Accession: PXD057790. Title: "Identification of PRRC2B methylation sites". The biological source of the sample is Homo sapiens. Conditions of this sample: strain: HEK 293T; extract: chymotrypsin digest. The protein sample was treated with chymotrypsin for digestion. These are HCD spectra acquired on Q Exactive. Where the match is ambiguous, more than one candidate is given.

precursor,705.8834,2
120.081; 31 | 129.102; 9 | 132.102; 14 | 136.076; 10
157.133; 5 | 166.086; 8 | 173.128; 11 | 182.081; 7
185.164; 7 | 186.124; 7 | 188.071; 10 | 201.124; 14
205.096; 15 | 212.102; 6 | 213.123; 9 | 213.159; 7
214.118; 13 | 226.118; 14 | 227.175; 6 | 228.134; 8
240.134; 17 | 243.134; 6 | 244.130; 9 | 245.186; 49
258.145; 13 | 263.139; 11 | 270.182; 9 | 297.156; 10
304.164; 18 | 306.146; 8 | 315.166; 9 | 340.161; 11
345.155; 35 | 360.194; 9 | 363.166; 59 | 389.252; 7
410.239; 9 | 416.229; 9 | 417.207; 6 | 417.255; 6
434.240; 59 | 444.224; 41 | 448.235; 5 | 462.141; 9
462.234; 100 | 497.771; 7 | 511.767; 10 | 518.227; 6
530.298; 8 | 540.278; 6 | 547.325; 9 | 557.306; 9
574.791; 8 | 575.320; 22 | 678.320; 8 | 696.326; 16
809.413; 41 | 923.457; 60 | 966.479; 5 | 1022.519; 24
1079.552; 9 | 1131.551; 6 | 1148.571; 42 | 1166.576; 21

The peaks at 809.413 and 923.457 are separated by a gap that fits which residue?
The residue matching the gap of 114.044 is asparagine (N), residue mass 114.043.

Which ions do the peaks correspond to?
462.23: b9++, 923.46: b9, 245.19: y2, 1148.57: b12-H2O, 809.41: b8, 1022.52: b10, 1166.58: b12, 240.13: internal GSL-H2O, 696.33: b7, 132.10: y1, 226.12: internal VGS-H2O, 258.15: internal GSL, 340.16: b7-NH3++, 511.77: b10++, 1079.55: b11, 244.13: internal VGS, 574.79: b12-H2O++, 678.32: b7-H2O, 227.18: y2-H2O, 540.28: b11++

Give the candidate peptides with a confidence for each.
1. VSHN(deam)GSLINVGSLL [good]

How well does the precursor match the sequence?
By calculation the m/z is 705.8830, which means an error of +0.6 ppm.

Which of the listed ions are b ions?
b7, b8, b9, b10, b11 and b12.

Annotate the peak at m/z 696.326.
The peak at m/z 696.326 is assigned to b7, which represents the first 7 residues (VSHNGSL), charge 1+.